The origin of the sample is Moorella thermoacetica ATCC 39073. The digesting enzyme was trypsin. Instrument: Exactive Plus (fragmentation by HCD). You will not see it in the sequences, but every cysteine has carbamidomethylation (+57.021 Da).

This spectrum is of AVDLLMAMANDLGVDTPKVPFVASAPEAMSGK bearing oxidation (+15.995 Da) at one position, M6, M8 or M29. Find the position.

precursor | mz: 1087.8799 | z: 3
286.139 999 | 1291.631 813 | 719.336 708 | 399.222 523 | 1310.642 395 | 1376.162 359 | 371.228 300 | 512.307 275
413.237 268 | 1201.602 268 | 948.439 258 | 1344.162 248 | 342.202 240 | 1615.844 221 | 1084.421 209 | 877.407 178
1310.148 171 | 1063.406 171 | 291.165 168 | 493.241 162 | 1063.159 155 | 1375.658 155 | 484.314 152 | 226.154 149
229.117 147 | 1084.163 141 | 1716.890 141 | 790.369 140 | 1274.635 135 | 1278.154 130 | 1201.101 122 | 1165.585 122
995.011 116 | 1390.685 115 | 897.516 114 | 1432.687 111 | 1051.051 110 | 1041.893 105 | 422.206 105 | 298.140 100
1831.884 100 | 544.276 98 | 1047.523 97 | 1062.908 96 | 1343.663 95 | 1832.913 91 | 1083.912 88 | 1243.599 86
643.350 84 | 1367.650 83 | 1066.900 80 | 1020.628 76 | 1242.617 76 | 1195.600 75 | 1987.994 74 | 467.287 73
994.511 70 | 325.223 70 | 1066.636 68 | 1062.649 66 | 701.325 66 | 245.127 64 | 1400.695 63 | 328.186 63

The evidence from b_6 at 643.350 and y_26^2+ at 1310.148 fits M8 and not M6. Judged by y_7 at 719.336, y_10 at 948.439 and y_13 at 1291.631, the fit is to M8 and not to M29. The modification resides on M8; written in full, AVDLLMAM(ox)ANDLGVDTPKVPFVASAPEAMSGK.

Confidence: confident
Annotation:
b_3: 286.139
y_13: 1291.631
y_7: 719.336
b_4: 399.222
y_26^2+ 13C: 1310.642
y_27^2+ 13C: 1376.162
a_4: 371.228
b_5: 512.307
y_24^2+ 13C: 1201.602
y_10: 948.439
y_27-CH4SO^2+ 13C: 1344.162
int(DLL): 342.202
y_16: 1615.844
y_9: 877.407
y_26^2+: 1310.148
y_3: 291.165
y_5: 493.241
y_27^2+: 1375.658
a_5: 484.314
int(PK): 226.154
int(DL): 229.117
y_17: 1716.890
y_8: 790.369
y_24^2+: 1201.101
y_23^2+: 1165.585
y_20^2+ 13C: 995.011
y_14: 1390.685
y_21^2+: 1051.051
y_4: 422.206
int(APE): 298.140
y_27-CH4SO^2+: 1343.663
b_6: 643.350
y_20: 1987.994
y_20^2+: 994.511
int(PKV): 325.223
y_7-H2O: 701.325
int(PF): 245.127
int(VDL): 328.186